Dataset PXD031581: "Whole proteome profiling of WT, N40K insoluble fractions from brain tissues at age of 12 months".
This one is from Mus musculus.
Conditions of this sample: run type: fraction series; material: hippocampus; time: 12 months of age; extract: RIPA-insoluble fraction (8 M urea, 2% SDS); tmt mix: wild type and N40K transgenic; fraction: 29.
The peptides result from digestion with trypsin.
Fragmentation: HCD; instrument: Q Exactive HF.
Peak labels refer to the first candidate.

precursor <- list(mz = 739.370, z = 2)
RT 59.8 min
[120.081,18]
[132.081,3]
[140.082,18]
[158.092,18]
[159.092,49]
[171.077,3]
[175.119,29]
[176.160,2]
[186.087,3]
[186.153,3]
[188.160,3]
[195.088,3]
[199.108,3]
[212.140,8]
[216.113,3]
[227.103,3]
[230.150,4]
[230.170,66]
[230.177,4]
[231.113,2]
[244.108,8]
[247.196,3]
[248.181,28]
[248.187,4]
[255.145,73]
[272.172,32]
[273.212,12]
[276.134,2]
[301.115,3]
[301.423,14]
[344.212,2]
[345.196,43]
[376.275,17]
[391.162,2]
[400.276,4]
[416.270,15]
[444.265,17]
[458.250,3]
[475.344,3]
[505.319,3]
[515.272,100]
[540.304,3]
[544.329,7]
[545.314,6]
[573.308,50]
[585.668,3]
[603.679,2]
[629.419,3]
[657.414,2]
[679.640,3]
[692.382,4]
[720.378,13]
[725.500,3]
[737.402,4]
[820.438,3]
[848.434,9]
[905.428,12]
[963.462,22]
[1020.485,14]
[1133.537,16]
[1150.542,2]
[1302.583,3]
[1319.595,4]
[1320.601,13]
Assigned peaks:
y1 +R 175.119
y2 +P 272.172
y3 +W 458.250
y4 +G 515.272
y7 +FQD 905.428
y9 +VE 1133.537
b1 +(+229.16)-D 345.196
b2 +V 444.265
b3 +E 573.308
b4 +F 720.378
b5 +Q 848.434
b6 +D 963.462
b7 +G 1020.485
y1-NH3 158.092
y2-NH3 255.145
a2 416.270
a3 545.314
a4 692.382
a5 820.438
int. GW-CO 216.113
int. GW 244.108
int. FQ 276.134
int. QDG 301.115
int. FQD 391.162
F immonium 120.081
W immonium 159.092
intact tag 230.170
Interpretation: (+229.16)-DVEFQDGWPR (0.99)
Modifications: a TMT 6/10/11-plex tag on the N-terminus; Matched intensity: 75%; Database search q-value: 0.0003; Taxon: Mus musculus; Residues whose order the peaks leave open: none